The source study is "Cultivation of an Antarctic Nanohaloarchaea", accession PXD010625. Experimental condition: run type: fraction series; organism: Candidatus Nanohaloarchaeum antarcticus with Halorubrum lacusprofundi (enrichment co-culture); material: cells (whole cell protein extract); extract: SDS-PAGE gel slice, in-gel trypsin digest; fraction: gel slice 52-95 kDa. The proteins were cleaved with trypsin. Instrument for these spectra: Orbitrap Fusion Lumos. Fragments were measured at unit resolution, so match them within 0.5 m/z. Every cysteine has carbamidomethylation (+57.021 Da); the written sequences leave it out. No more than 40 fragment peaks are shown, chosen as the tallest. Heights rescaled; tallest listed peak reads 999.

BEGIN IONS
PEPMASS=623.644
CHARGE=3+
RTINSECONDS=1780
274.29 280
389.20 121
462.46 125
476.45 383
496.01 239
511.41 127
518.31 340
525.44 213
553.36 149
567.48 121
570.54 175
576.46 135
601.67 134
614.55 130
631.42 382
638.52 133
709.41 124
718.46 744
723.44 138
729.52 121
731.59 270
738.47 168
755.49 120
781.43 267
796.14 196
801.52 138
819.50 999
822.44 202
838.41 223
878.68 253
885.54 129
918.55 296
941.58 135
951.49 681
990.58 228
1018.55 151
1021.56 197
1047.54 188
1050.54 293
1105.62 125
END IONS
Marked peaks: 274.29 y2 +VR, 389.20 y3 +D, 518.31 y4 +E, 631.42 y5 +I, 718.46 y6 +S, 819.50 y7 +T, 918.55 y8 +V, 1047.54 y9 +E, 878.68 y16++, 723.44 b7, 822.44 b8 +V, 951.49 b9 +E, 476.45 b9++, 1050.54 b10 +V, 576.46 b11++ +T, 801.52 y14++ or y7-H2O
First choice: IGPCHASVEVTSIEDVR
How sure: 99%
Could also be: none
Modifications: only the fixed ones
Molecular formula: C78H129N23O28S
Calculated mass: 1867.9098 Da
Share of listed intensity explained: 58%
Observed mass: 1867.910 Da
Residues the ladder does not order: G2-S7, V16-R17